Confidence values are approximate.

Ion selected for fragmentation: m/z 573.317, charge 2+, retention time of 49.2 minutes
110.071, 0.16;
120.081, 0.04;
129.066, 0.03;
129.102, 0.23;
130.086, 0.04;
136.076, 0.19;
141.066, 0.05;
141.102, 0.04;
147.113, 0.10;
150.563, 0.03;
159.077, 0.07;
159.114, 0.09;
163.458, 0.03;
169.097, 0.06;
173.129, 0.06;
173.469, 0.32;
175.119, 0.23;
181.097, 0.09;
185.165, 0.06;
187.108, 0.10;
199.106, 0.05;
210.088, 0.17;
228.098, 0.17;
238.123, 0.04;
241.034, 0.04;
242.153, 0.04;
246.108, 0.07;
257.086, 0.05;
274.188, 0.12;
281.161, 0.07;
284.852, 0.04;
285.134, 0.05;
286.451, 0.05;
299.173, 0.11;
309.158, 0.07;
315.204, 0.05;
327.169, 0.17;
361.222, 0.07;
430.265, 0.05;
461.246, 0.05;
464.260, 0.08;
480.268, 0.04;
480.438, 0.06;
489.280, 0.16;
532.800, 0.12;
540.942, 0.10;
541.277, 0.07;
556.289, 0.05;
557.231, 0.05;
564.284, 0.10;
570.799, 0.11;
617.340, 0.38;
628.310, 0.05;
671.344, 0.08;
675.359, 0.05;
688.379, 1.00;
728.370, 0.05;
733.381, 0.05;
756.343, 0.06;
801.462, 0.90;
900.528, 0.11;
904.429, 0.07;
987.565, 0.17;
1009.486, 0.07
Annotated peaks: 141.066 is b2-H2O, 159.077 is b2, 159.114 is internal SV-CO, 169.097 is internal SV-H2O, 175.119 is y1, 187.108 is internal SV, 228.098 is b3-H2O, 246.108 is b3, 274.188 is y2, 327.169 is b4-H2O, 361.222 is y3, 489.280 is y4, 617.340 is y5, 671.344 is y6-NH3, 688.379 is y6, 801.462 is y7, 900.528 is y8, 987.565 is y9
Proposed peptides:
* GTSVLAQQSVR	0.99
Chemical formula: C47H84N16O17; Share of listed intensity explained: 53%; Backbone bonds with an ion: 9 of 10; Neutral mass: 1144.619 Da

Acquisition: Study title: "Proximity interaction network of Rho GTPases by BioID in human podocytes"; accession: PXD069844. Sample source (organism): Homo sapiens. Conditions of this sample: material: immortalized podocytes, streptavidin pulldown; treatment: BioID bait Rac1; genotype: nucleotide-free mutant. The peptides come from proteins digested with trypsin. The instrument was Orbitrap Fusion.